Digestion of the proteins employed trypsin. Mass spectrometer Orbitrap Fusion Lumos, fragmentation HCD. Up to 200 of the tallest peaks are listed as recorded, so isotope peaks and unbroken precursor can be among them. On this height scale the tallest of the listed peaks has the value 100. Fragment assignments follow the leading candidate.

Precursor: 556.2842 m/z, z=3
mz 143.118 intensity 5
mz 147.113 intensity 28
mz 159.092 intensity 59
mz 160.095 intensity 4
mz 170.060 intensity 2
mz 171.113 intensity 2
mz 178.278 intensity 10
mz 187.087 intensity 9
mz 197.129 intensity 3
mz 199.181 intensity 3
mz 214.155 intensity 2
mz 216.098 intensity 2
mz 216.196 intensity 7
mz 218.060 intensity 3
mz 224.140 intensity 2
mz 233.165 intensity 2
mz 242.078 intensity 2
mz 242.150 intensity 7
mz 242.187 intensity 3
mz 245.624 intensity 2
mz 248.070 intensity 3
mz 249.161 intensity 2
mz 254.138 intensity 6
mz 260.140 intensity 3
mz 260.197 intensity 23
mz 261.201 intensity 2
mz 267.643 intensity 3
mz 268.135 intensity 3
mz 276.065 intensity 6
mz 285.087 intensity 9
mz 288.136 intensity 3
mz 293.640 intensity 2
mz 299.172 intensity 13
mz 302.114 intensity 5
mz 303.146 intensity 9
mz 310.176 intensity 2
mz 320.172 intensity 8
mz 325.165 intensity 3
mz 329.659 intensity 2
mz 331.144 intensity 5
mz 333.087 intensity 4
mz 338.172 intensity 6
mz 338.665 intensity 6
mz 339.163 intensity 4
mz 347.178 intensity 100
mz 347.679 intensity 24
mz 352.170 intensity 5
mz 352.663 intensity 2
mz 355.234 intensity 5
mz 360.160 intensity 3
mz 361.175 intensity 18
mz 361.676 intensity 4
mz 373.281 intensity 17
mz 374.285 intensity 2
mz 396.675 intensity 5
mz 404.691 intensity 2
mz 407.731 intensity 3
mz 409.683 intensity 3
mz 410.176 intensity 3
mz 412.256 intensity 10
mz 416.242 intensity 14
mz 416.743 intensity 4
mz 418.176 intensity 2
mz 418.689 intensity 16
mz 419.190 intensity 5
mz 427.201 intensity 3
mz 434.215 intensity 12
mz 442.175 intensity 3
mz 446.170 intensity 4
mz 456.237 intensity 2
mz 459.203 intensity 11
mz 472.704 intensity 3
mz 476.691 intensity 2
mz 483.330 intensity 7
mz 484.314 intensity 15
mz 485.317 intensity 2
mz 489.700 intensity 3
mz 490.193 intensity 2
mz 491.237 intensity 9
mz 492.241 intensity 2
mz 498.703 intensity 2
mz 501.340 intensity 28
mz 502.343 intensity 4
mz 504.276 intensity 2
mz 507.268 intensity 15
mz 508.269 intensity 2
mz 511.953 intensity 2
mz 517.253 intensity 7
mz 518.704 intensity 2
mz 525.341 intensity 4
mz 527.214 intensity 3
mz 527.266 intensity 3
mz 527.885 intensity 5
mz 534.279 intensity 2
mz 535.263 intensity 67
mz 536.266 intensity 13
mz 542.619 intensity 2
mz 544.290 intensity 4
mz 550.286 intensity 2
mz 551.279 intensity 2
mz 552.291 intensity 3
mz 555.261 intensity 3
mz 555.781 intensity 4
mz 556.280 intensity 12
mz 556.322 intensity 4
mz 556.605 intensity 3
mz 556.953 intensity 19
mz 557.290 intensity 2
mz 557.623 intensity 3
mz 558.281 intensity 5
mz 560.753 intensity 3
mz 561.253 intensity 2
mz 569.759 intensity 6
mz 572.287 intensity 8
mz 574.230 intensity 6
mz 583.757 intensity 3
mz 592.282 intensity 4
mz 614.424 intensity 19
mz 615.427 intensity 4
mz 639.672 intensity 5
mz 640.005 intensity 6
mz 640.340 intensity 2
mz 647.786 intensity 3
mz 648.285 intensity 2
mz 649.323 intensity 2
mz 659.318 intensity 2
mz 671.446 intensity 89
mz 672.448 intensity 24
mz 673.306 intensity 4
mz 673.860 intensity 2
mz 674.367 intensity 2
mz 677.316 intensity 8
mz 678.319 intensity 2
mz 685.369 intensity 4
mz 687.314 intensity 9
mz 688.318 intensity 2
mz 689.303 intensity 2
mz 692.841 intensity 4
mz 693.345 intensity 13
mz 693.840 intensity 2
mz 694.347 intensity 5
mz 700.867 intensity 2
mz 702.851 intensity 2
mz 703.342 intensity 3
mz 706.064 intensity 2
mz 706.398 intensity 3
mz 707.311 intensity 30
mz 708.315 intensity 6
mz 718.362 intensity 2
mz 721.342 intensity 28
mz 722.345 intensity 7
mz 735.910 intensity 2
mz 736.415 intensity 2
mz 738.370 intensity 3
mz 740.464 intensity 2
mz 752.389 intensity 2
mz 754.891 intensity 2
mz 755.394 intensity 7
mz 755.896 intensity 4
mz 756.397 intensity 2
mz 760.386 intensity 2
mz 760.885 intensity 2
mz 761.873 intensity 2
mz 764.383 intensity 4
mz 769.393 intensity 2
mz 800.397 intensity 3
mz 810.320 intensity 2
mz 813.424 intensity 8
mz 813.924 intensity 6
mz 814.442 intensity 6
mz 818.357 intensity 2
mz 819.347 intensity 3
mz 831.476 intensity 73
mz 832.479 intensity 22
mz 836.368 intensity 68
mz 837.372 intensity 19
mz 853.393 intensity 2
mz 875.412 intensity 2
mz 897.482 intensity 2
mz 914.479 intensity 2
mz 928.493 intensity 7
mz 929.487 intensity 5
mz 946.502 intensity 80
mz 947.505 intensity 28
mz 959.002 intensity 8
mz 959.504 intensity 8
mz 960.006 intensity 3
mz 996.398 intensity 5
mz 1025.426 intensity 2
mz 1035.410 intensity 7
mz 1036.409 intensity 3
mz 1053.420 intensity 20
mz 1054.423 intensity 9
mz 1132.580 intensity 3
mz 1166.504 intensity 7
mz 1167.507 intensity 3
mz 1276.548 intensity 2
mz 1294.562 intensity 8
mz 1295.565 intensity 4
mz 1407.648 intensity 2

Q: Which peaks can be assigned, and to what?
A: 143.12 -> int. GL-CO; 147.11 -> y1; 159.09 -> W immonium; 160.10 -> W immonium+i; 171.11 -> int. GL; 214.16 -> int. LQ-CO; 216.10 -> int. NT; 218.06 -> int. C(+57.02)G; 242.15 -> int. LQ; 242.19 -> y2-H2O; 248.07 -> int. DC(+57.02)-CO; 260.14 -> int. TW-CO; 260.20 -> y2; 261.20 -> y2+i; 268.14 -> b4^2; 276.07 -> int. DC(+57.02); 288.14 -> int. TW; 299.17 -> int. GLQ; 302.11 -> int. WD; 303.15 -> b2-NH3; 320.17 -> b2; 331.14 -> int. C(+57.02)GL; 333.09 -> int. DC(+57.02)G; 352.17 -> b5-H2O^2; 352.66 -> b5-NH3^2; 355.23 -> int. LQI; 361.18 -> b5^2; 361.68 -> b5^2+i; 373.28 -> y3; 374.29 -> y3+i; 407.73 -> y7-NH3^2; 409.68 -> b6-H2O^2; 410.18 -> b6-NH3^2; 412.26 -> int. GLQI; 416.24 -> y7^2; 416.74 -> y7^2+i; 418.69 -> b6^2; 419.19 -> b6^2+i; 434.22 -> b3; 446.17 -> int. DC(+57.02)GL; 459.20 -> int. C(+57.02)GLQ; 483.33 -> y4-H2O; 484.31 -> y4-NH3; 485.32 -> y4-NH3+i; 489.70 -> b7-H2O^2; 490.19 -> b7-NH3^2; 498.70 -> b7^2; 501.34 -> y4; 502.34 -> y4+i; 507.27 -> a4; 508.27 -> a4+i; 517.25 -> b4-H2O; 518.70 -> b8-NH3^2; 527.21 -> b8^2; 535.26 -> b4; 536.27 -> b4+i; 550.29 -> precursor-H2O^3; 558.28 -> y9-NH3^2; 583.76 -> b9^2; 614.42 -> y5; 615.43 -> y5+i; 647.79 -> b10^2; 648.29 -> b10^2+i; 671.45 -> y6; 672.45 -> y6+i; 693.35 -> a5; 694.35 -> a5+i; 721.34 -> b5; 722.35 -> b5+i; 752.39 -> y12^2; 814.44 -> y7-NH3; 818.36 -> b6-H2O; 819.35 -> b6-NH3; 831.48 -> y7; 832.48 -> y7+i; 836.37 -> b6; 837.37 -> b6+i; 928.49 -> y8-H2O; 946.50 -> y8; 947.51 -> y8+i; 996.40 -> b7; 1025.43 -> a8; 1035.41 -> b8-H2O; 1036.41 -> b8-H2O+i; 1053.42 -> b8; 1054.42 -> b8+i; 1132.58 -> y9; 1166.50 -> b9; 1167.51 -> b9+i; 1276.55 -> b10-H2O; 1294.56 -> b10; 1295.57 -> b10+i; 1407.65 -> b11

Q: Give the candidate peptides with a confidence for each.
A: YRNTWDC(+57.02)GLQILK (prob. 99%)

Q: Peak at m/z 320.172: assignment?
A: It is b2 at m/z 320.172: the first 2 residues (YR), charge 1+.

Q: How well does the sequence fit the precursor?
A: A theoretical m/z of 556.2838 puts the error at +0.6 ppm.